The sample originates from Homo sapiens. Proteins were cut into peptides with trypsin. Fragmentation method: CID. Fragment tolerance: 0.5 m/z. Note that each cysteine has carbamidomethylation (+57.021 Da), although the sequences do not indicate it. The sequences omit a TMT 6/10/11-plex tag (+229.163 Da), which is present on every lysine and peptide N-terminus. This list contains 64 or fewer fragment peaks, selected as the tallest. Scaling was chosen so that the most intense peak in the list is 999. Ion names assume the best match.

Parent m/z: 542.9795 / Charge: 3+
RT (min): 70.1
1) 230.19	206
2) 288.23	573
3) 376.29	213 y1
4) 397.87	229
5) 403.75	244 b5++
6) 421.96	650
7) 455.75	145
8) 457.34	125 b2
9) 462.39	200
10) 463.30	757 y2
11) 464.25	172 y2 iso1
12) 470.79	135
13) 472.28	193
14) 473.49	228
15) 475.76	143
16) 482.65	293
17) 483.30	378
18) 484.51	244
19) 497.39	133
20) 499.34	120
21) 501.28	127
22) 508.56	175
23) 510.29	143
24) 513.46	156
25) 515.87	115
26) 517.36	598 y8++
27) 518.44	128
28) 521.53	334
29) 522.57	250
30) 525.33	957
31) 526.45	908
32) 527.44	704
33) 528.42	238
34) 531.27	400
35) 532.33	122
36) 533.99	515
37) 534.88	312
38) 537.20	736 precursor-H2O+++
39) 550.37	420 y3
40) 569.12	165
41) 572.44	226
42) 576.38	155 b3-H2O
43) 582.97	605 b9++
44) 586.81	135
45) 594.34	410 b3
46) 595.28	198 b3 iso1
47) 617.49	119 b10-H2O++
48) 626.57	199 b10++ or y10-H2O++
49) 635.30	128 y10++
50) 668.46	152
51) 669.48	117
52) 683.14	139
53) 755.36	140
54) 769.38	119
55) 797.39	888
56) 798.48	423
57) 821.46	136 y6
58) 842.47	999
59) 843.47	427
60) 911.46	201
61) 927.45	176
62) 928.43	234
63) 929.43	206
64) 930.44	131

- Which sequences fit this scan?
  QVHPDTGISSK
How sure: 90%
Could also be: EQHVAEQISK - 5%
Another sequence also explains some of the peaks.